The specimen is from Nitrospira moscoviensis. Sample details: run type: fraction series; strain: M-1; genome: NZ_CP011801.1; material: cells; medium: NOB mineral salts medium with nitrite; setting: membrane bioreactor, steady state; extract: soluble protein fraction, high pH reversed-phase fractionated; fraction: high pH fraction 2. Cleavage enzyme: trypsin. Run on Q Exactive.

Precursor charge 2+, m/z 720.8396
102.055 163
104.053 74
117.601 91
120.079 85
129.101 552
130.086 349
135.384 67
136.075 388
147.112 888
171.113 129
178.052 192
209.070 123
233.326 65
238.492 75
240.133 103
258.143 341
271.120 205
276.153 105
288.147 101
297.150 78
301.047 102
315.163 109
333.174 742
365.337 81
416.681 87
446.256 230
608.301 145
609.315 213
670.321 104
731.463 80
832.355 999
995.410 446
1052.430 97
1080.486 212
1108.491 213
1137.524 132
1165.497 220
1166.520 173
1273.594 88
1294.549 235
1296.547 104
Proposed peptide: MRQTAEDYLGEK, high
PTMs: none
Monoisotopic mass: 1439.6715 Da
Precursor mass error: -4.7 ppm
Source protein: Chaperone protein DnaK (dnaK, A0A0K2GDF1)
Residues: 123-134
Precursor neutral mass: 1439.665 Da
Marked peaks: 102.06 is Imm-E, 104.05 is Imm-M, 129.10 is y1-H2O, 130.09 is y1-NH3, 136.08 is Imm-Y, 147.11 is y1, 171.11 is internal-LG, 258.14 is y2-H2O, 271.12 is b2-NH3, 276.15 is y2, 288.15 is b2, 315.16 is y3-H2O, 333.17 is y3, 416.68 is b7^2, 446.26 is y4, 609.32 is y5, 832.36 is b7, 995.41 is b8, 1108.49 is b9, 1137.52 is a10, 1165.50 is b10, 1294.55 is b11